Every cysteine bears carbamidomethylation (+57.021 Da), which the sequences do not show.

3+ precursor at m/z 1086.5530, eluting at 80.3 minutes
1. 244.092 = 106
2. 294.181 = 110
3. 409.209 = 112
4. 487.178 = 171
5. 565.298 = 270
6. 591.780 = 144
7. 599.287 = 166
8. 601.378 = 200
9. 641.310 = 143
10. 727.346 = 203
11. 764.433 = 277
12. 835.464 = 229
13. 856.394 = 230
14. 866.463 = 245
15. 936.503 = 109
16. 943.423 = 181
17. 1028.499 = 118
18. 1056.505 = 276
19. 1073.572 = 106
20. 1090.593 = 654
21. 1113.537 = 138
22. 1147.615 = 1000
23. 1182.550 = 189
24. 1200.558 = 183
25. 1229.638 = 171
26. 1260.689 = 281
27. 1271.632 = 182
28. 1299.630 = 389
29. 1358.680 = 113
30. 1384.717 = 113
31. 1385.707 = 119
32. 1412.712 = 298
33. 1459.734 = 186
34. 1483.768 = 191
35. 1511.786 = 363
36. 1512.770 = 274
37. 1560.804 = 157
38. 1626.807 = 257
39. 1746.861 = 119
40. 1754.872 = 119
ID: DRNNVQESLGSVLVDAGNELGPGTAYGNALVK
P(correct): 0.99
Elemental formula: C138H225N41O50 | Monoisotopic mass: 3256.6324 Da | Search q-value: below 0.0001 | Neutral mass: 3256.637 Da | Order not fixed by the main ion series: D1-V5, N18-E19, P22-G23, G27-K32
Ion assignments: internal NE at 244.092; y12-18^2+ at 565.298; b11-18^2+ at 591.780; b5 at 599.287; y6 at 601.378; b12-18^2+ at 641.310; b6 at 727.346; y7 at 764.433; y8 at 835.464; b7 at 856.394; y9 at 936.503; b8 at 943.423; b9 at 1056.505; y11-17 at 1073.572; y11 at 1090.593; b10 at 1113.537; y12 at 1147.615; b11-18 at 1182.550; b11 at 1200.558; y13 at 1260.689; a12 at 1271.632; b12 at 1299.630; a13 at 1384.717; b13 at 1412.712; b14 at 1511.786; y16 at 1560.804; b15 at 1626.807; y18 at 1746.861; b17 at 1754.872
Probably co-isolated: FADDTYTESYISTIGVDFK (2+, m/z 1086.50): y2 at 294.181; y3 at 409.209; y8 at 866.463; y11 at 1229.638; y12 at 1358.680; y13 at 1459.734

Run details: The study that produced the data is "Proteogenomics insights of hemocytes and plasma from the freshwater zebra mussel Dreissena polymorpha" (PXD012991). In terms of species, the sample is from Dreissena polymorpha. Cleavage enzyme: trypsin. Data acquired on Q Exactive.